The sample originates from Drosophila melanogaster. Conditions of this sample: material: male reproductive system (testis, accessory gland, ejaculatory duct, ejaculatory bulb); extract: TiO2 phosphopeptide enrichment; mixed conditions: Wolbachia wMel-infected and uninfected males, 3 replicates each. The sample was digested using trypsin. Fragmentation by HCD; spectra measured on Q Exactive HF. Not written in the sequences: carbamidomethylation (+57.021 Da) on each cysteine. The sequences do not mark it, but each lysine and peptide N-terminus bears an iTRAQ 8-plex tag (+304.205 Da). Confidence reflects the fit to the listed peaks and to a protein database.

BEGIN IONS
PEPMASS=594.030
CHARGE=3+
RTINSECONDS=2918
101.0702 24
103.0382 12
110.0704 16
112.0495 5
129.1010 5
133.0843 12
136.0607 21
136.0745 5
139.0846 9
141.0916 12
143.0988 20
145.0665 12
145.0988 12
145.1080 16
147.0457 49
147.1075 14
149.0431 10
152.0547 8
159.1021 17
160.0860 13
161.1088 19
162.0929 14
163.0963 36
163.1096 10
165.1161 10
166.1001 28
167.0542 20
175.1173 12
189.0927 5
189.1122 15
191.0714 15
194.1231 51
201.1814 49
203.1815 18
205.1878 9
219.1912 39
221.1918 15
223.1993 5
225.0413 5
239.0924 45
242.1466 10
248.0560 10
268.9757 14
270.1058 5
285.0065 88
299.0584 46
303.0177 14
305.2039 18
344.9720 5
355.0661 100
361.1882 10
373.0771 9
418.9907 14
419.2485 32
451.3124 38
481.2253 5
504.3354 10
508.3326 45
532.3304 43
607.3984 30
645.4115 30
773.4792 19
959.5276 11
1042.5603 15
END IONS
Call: NLIQADTIVGK, 0.99
Theoretical neutral mass: 1779.0716 Da | Matched intensity: 22% | Bond coverage: 8 of 10 | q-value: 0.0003 | Protein: Dolichyl-diphosphooligosaccharide--protein glycosyltransferase 48 kDa subunit (Ost48, Q24319) | Position in protein: 158-168 | Residues whose order the peaks leave open: A5-D6, T7-I8
Matched peaks:
508.3326,y2
532.3304,b2
451.3124,y1
419.2485,b1
645.4115,b3
607.3984,y3
101.0702,imm Q
773.4792,b4
1042.5603,b7-H2O
959.5276,b6
504.3354,a2